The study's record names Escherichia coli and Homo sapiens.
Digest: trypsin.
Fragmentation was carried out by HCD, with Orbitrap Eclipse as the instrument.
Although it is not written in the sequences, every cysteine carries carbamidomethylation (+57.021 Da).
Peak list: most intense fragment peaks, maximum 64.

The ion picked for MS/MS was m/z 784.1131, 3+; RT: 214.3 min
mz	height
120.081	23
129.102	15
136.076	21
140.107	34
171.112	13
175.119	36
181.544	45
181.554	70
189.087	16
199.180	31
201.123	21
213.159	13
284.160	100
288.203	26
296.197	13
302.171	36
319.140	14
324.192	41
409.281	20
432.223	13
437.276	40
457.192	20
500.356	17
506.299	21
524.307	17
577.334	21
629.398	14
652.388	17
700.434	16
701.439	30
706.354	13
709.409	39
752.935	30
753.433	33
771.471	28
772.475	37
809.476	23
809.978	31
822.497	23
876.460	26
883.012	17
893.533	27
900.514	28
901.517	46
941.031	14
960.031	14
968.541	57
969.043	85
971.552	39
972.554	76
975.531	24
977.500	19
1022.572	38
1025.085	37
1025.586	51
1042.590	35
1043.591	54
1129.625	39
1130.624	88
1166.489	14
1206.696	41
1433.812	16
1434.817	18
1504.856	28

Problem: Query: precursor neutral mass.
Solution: Using (m/z − 1.00728) × 3, the mass is 2349.317 Da.

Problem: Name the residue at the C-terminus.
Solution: Arginine (R)

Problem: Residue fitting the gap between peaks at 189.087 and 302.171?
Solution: The distance between the peaks is 113.084, which fits the residue mass of leucine or isoleucine (L/I), 113.084.

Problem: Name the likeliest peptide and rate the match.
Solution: STIIGNFIANLK(+56.03)EALGHQVIR
Assignment confidence: 0.90
Runners-up: none

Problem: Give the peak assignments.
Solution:
mz,ion
120.081,imm(F)
175.119,y1
189.087,b2
284.160,b3-H2O
288.203,y2
302.171,b3
319.140,int(GNF)
432.223,int(IGNF)
652.388,y5
709.409,y6
752.935,y13^2
753.433,y13^2 isotope
809.476,y14^2
809.978,y14^2 isotope
822.497,y7
883.012,y15^2
893.533,y8
960.031,y17-NH3^2
968.541,y17^2
969.043,y17^2 isotope
1022.572,y9
1025.085,y18^2
1025.586,y18^2 isotope
1206.696,y10
1433.812,y12
1434.817,y12 isotope
1504.856,y13